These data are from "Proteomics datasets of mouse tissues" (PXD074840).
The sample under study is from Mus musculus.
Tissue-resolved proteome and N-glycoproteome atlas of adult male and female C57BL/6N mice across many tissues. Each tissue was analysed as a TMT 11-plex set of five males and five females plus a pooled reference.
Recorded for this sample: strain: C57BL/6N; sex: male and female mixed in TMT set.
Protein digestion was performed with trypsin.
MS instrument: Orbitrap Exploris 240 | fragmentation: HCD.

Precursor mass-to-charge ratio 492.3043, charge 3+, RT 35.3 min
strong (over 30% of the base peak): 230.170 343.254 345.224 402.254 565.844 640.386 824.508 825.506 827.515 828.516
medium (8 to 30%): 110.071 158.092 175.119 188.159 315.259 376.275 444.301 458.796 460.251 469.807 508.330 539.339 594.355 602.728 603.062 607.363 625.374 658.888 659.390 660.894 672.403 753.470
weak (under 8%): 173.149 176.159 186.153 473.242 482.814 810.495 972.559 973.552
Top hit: (tmt)-TK(tmt)DIVN(deam)GLR (99%)
Modifications: a TMT 6/10/11-plex tag on the N-terminus, a TMT 6/10/11-plex tag on K2 and deamidation on N6
Elemental formula: C59[13C]8H117N15[15N]2O19
Calculated mass: 1473.8921 Da
Error: -0.7 ppm
Explained intensity: 32%
Backbone bonds with an ion: 6 of 8
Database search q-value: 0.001
Measured neutral mass: 1473.891 Da
Interpreted peaks: y1 +R (175.12), y3 +GL (345.22), y4 +N(deam) (460.25), y6 +IV (672.40), b3++ +(tmt)-TK(tmt)D (402.25), b4++ +I (458.80), b5++ +V (508.33), b6++ +N(deam) (565.84), b7++ +G (594.36), y1-NH3 (158.09), whole tag (230.17)